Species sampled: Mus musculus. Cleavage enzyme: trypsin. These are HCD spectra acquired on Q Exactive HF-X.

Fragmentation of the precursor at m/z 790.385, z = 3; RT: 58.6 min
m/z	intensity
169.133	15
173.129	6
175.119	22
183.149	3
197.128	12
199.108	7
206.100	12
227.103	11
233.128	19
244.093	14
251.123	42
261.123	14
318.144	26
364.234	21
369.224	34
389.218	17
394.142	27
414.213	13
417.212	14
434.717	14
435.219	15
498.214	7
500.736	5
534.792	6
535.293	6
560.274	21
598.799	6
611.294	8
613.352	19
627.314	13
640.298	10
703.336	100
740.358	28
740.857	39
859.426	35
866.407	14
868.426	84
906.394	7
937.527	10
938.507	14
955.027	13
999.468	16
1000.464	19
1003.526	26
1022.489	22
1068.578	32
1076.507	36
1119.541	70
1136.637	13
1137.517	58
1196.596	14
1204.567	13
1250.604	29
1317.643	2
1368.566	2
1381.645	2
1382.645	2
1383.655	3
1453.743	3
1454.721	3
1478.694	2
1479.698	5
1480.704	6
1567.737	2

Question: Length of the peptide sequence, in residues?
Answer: Residues: 21.

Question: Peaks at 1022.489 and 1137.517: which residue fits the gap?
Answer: gap=115.028; residue=aspartate (D); residue mass=115.027

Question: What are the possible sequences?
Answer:
1. IYHPEPEVGDIPYGVPQDSTR (prob. 99%)

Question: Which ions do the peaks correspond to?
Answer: 175.119 -> y1 | 703.336 -> y6 | 859.426 -> y8 | 1119.541 -> y10 | 560.274 -> y10^2+ | 414.213 -> b3 | 866.407 -> b7 | 1022.489 -> b9 | 1137.517 -> b10 | 1250.604 -> b11 | 1567.737 -> b14 | 318.144 -> int PYG | 417.212 -> int PYGV
Another precursor seems to contribute: MFDYTDDPEGPVMPGSHSVER, charge 3, m/z 789.34; its peaks: 394.142 -> b3 | 868.426 -> y8 | 999.468 -> y9 | 1381.645 -> y13 | 1478.694 -> y14